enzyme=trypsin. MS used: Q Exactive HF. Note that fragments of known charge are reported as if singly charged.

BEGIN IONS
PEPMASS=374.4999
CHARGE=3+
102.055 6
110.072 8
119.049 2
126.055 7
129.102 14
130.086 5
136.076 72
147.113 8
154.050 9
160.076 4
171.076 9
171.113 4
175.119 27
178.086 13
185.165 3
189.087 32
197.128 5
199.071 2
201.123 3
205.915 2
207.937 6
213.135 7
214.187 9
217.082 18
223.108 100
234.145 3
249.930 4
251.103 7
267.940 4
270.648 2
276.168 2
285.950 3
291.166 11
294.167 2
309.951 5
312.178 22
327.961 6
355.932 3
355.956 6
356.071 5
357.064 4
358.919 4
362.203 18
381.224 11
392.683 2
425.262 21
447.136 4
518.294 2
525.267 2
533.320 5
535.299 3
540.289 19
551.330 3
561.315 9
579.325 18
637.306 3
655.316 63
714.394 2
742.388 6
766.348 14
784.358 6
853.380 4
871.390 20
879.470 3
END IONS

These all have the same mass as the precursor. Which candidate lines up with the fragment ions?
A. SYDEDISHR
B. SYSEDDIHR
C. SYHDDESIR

The peptide is SYSEDDIHR (B).

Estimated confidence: 99%
Peak annotations: 102.055 is immonium E | 110.072 is immonium H | 136.076 is immonium Y | 175.119 is y1 | 189.087 is int(SE-28) | 199.071 is int(SE-18) | 213.135 is y3^2 | 217.082 is int(SE) | 223.108 is a2 | 251.103 is b2 | 270.648 is y4^2 | 294.167 is y2-18 | 312.178 is y2 | 392.683 is y6^2 | 425.262 is y3 | 447.136 is int(SEDD) | 540.289 is y4 | 637.306 is y5-18 | 655.316 is y5 | 766.348 is y6-18 | 784.358 is y6 | 853.380 is y7-18 | 871.390 is y7